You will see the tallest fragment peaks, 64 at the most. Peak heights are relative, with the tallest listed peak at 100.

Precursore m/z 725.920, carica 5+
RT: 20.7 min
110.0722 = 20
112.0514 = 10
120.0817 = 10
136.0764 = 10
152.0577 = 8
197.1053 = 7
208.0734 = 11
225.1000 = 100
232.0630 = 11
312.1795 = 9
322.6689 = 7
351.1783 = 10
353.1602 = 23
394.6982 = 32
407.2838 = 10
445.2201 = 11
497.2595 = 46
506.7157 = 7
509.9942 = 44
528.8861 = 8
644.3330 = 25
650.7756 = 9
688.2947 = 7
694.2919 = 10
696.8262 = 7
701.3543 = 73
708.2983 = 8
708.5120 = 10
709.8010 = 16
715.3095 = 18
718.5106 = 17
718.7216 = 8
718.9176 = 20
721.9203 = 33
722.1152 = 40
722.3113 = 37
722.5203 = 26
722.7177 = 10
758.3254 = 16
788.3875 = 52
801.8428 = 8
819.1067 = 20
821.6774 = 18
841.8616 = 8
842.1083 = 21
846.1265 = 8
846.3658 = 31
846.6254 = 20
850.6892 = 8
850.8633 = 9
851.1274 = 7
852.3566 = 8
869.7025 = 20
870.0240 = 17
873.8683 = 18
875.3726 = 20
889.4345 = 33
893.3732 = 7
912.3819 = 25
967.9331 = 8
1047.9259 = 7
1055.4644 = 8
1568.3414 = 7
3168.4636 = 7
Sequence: [+43.0058]-RQSSYGQHGSGSSQSSGYGQHGSNSGQTSGFGQHR
Probability: 0.60
Precursor neutral mass: 3624.564 Da
Fragment annotation:
| m/z | ion |
|---|---|
| 701.35 | y6 |
| 788.39 | y7 |
| 497.26 | y4 |
| 722.31 | precursor-H2O⁵⁺ |
| 889.43 | y8 |
| 394.70 | y7²⁺ |
| 722.52 | precursor-NH3⁵⁺ |
| 644.33 | y5 |
| 353.16 | b6-NH3²⁺ |
| 110.07 | Imm-H |
| 445.22 | y8²⁺ |
| 722.72 | precursor-NH3⁵⁺ isotope |
| 120.08 | Imm-F |
| 136.08 | Imm-Y |
| 351.18 | y6²⁺ |
| 312.18 | y2 |
| 852.36 | b17-H2O²⁺ |
| 322.67 | y5²⁺ |

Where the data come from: Sample origin: Homo sapiens. Which fragmentation method? HCD.